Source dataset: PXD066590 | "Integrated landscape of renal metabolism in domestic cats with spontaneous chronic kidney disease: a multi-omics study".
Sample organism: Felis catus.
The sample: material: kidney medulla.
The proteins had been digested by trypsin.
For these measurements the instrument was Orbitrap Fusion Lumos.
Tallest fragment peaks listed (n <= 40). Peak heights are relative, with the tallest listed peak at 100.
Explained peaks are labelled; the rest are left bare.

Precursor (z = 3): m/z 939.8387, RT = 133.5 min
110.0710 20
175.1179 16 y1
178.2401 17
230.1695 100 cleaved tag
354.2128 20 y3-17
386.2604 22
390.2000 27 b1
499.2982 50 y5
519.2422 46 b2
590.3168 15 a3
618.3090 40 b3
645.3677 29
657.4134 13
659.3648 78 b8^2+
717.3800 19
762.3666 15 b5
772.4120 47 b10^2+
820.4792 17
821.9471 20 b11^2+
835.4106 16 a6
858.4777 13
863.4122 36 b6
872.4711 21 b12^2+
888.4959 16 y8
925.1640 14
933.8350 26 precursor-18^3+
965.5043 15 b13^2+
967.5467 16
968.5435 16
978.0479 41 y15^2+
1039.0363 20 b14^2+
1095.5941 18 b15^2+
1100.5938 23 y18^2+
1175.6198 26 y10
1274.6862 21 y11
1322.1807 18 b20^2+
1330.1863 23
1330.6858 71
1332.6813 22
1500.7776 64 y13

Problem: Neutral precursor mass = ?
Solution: 2816.494 Da, the result of (m/z minus 1.00728) times 3.

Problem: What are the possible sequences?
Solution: {"[TMT6plex]-C[Carbamidomethyl]EVSGTPK[TMT6plex]PEVTWFLEGAPVR": "near certain, 99%"}

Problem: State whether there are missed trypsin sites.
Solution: It has none.

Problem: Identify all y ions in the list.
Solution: y1, y5, y8, y10, y11, y13, y15 and y18.